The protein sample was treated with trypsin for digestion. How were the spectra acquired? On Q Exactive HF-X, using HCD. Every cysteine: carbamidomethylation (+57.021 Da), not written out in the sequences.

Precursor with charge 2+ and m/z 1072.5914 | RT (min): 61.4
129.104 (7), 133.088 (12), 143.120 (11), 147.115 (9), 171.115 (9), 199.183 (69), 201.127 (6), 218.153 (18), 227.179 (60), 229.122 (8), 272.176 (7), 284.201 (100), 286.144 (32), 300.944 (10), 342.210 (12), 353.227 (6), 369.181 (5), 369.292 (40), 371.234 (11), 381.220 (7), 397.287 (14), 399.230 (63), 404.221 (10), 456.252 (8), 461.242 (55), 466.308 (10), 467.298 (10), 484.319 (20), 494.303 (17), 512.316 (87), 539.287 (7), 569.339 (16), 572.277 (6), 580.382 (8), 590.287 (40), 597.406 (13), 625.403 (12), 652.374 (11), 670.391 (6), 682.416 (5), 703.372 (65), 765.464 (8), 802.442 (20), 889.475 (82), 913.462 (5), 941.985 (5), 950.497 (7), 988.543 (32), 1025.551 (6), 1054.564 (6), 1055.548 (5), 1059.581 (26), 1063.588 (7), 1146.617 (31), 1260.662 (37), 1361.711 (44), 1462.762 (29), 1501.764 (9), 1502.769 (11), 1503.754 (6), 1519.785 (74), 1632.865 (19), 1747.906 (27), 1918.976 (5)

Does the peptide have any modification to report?
Modifications to report: none.

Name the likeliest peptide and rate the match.
IIGIDLGTTNSAVSVLEGGEAK [confident, 99%]

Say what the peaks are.
y1-H2O = 129.104 | int. IG-CO = 143.120 | y1 = 147.115 | int. IG = 171.115 | a2 = 199.183 | y2-NH3 = 201.127 | y2 = 218.153 | b2 = 227.179 | int. ID = 229.122 | b3 = 284.201 | int. GID = 286.144 | int. IDL = 342.210 | a4 = 369.292 | b4 = 397.287 | int. IGID = 399.230 | y4 = 404.221 | y5 = 461.242 | a5 = 484.319 | b5-H2O = 494.303 | b5 = 512.316 | y6-H2O = 572.277 | y6 = 590.287 | a6 = 597.406 | b6 = 625.403 | y7 = 703.372 | b8-H2O = 765.464 | y8 = 802.442 | y9 = 889.475 | y20-H2O^2 = 950.497 | y10 = 988.543 | y11 = 1059.581 | p-H2O^2 = 1063.588 | y12 = 1146.617 | y13 = 1260.662 | y14 = 1361.711 | y15 = 1462.762 | y16-H2O = 1501.764 | y16-H2O isotope = 1502.769 | y16 = 1519.785 | y17 = 1632.865 | y18 = 1747.906

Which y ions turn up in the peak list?
y1, y2, y4, y5, y6, y7, y8, y9, y10, y11, y12, y13, y14, y15, y16, y17 and y18.

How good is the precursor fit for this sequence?
Taking 1072.5759 as the calculated m/z, the error equals +14.5 ppm.

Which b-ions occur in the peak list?
b2, b3, b4, b5 and b6.